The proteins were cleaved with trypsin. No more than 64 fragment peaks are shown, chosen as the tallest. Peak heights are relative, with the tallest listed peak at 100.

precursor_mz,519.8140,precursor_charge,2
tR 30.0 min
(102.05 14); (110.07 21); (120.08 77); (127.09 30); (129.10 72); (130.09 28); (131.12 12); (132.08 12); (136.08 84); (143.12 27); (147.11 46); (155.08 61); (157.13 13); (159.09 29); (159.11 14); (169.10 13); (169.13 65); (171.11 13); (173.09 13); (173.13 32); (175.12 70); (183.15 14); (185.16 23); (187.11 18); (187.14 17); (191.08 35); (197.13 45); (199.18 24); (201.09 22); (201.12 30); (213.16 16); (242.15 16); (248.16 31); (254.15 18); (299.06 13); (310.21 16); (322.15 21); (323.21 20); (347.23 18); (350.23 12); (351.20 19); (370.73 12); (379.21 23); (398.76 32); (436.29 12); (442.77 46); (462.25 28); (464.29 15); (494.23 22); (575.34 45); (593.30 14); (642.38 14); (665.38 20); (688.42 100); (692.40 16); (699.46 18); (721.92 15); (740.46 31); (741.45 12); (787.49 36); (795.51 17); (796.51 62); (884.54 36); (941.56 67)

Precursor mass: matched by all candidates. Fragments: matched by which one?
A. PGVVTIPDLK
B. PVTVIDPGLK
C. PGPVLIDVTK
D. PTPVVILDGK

Choice C (PGPVLIDVTK).

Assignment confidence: 99%
Fragment ions: 127.09 = a2, 129.10 = y1-H2O, 130.09 = y1-NH3, 147.11 = y1, 155.08 = b2, 248.16 = y2, 254.15 = int(GPV), 310.21 = int(PVL), 323.21 = a4, 347.23 = y3, 351.20 = b4, 436.29 = a5, 442.77 = y8++, 462.25 = y4, 464.29 = b5, 575.34 = y5, 688.42 = y6, 692.40 = b7, 787.49 = y7, 884.54 = y8, 941.56 = y9